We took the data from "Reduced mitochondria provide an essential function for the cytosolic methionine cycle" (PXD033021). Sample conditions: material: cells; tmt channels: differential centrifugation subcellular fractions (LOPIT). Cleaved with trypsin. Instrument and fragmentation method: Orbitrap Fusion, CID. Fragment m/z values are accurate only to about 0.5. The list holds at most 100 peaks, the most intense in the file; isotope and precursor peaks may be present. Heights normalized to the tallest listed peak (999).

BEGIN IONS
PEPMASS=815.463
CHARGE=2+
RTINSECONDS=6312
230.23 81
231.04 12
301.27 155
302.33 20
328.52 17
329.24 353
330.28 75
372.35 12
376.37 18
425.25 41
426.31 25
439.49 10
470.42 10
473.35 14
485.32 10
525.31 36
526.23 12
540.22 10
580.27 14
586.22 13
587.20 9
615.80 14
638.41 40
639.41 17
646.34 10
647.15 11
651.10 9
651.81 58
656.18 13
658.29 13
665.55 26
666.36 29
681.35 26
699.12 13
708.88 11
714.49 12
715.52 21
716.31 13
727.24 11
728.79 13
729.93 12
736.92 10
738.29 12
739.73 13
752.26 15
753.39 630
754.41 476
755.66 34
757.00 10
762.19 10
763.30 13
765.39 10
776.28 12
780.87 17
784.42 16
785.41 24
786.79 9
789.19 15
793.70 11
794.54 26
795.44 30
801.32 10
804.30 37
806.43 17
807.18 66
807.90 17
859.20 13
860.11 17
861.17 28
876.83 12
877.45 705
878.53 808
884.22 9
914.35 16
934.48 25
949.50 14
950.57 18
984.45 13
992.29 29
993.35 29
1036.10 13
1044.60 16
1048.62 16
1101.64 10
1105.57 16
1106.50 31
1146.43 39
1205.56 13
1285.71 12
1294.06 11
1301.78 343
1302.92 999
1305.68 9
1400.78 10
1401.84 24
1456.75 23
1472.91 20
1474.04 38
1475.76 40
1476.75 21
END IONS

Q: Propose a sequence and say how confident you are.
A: [+229.1629]-VPVLDPVTNQYR [0.99]

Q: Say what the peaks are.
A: 301.27 is a1; 329.24 is b1; 426.31 is b2; 525.31 is b3; 526.23 is b3 isotope; 638.41 is b4; 639.41 is b4 isotope; 681.35 is y5; 753.39 is b5; 877.45 is y7; 1301.78 is y11

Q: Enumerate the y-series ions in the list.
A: y5, y7 and y11.